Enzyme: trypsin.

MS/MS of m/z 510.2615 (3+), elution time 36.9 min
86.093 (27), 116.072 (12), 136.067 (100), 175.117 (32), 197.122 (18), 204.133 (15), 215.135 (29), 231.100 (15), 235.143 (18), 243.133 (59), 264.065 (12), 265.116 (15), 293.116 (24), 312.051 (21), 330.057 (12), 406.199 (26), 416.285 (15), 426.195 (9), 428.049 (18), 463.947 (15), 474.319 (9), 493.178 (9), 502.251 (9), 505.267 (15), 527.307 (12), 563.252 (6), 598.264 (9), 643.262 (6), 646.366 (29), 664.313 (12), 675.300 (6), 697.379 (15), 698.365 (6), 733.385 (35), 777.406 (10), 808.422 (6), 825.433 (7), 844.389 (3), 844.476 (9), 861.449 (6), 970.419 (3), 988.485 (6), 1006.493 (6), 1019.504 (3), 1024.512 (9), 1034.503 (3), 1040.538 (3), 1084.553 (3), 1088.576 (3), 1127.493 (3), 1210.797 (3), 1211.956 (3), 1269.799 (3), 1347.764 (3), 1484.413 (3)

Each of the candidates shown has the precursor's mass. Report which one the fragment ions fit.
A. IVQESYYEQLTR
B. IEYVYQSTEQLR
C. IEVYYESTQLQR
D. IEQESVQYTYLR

Best fit: B

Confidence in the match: firm
Ions assigned: 243.133 [b2+], 733.385 [y6+], 175.117 [y1+], 215.135 [a2+], 646.366 [y5+], 406.199 [b3+], 505.267 [b4+], 527.307 [y4-H2O+], 1024.512 [y8+], 861.449 [y7+], 1006.493 [y8-H2O+]